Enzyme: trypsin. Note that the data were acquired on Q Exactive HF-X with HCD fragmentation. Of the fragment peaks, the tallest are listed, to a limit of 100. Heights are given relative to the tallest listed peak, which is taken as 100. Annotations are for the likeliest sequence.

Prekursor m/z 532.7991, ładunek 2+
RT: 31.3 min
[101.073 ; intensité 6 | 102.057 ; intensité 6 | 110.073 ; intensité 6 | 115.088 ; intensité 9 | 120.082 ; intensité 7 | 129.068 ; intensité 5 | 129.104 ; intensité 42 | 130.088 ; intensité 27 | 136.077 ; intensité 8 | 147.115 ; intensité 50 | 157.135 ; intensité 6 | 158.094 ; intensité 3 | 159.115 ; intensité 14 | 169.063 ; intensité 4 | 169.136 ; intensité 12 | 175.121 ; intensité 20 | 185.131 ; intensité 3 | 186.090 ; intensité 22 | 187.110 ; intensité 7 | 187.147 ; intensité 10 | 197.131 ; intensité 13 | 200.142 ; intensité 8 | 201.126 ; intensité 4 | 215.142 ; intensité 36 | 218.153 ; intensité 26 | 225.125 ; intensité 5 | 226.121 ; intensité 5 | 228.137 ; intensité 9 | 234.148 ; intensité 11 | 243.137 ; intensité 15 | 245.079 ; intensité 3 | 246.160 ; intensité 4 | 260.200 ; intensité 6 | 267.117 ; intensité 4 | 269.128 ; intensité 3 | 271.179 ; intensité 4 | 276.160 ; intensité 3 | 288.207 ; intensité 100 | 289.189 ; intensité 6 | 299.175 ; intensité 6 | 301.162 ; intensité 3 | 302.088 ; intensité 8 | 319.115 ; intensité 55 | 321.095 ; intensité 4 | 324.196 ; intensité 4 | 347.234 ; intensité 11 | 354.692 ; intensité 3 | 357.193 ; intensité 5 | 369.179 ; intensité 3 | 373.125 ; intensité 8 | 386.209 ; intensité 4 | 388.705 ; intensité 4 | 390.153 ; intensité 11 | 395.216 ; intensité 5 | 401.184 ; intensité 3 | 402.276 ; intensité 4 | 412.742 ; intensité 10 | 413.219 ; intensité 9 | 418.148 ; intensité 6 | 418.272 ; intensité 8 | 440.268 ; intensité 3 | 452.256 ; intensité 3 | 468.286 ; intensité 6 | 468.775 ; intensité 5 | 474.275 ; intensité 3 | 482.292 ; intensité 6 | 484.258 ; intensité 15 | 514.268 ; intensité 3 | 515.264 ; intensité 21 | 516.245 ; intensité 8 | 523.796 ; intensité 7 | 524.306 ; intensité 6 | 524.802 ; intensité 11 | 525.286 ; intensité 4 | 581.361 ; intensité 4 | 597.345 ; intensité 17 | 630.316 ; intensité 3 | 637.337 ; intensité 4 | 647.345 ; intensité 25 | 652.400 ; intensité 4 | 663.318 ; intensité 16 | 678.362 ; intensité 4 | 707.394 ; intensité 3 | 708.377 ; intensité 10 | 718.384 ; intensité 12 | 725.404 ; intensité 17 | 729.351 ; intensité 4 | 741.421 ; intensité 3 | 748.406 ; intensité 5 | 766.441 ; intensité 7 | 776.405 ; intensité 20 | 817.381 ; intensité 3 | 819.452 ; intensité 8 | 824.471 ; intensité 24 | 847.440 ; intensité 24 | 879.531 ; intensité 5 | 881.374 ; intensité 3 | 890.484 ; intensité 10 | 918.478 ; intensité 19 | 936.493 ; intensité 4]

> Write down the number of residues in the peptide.
9 amino acid residues.

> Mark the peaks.
y1 (147.115), y2 (218.153), y3 (289.189), y4 (402.276), b3 (401.184), b5 (663.318), b6 (776.405), b6 2+ (388.705), b7 (847.440), b8 (918.478), y1-H2O (129.104), y1-NH3 (130.088), y2-H2O (200.142), y2-NH3 (201.126), y3-H2O (271.179), y6-NH3 2+ (324.196), b2-NH3 (269.128), a1 (102.057), a6 (748.406), a7 (819.452), a8 (890.484), precursor-H2O 2+ (523.796), imm(Y) (136.077)

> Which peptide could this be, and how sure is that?
#1 ERDYVLAAK | near certain

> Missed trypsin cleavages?
1: after R2.